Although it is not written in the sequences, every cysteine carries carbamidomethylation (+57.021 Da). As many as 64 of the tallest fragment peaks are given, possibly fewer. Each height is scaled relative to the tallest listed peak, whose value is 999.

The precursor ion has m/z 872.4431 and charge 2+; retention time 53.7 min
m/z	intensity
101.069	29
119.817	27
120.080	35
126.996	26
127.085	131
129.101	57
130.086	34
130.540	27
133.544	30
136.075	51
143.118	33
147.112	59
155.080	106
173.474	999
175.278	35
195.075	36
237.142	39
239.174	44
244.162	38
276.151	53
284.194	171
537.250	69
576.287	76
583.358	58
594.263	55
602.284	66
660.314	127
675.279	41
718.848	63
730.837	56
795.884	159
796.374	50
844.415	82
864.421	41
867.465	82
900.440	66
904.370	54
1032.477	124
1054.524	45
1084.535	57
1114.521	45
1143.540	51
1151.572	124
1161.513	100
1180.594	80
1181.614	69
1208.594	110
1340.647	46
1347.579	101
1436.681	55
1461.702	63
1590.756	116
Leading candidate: VALIWEKDEPGTEEK
Reliability: 0.99
Error: -0.6 ppm | Intensity explained: 25% | Bonds covered: 9 of 14 | Organism: Labeo rohita | Neutral mass: 1742.872 Da | Order not fixed by the main ion series: V1-L3, D8-E9, G11-E13
Labelled peaks: {"y1": 147.11, "y2": 276.15, "y6": 660.31, "y8": 904.37, "y9": 1032.48, "y10": 1161.51, "y11": 1347.58, "y12^2+": 730.84, "b3": 284.19, "b5": 583.36, "b10": 1181.61, "y1-H2O": 129.10, "y1-NH3": 130.09, "a2": 143.12}

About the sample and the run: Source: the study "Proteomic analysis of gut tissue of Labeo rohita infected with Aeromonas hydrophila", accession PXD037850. organism=Labeo rohita. The sample: material: intestine tissue; treatment: vehicle (PBS injection); time: 48 hours post infection. Cleaved with trypsin. Acquisition: HCD on Orbitrap Fusion.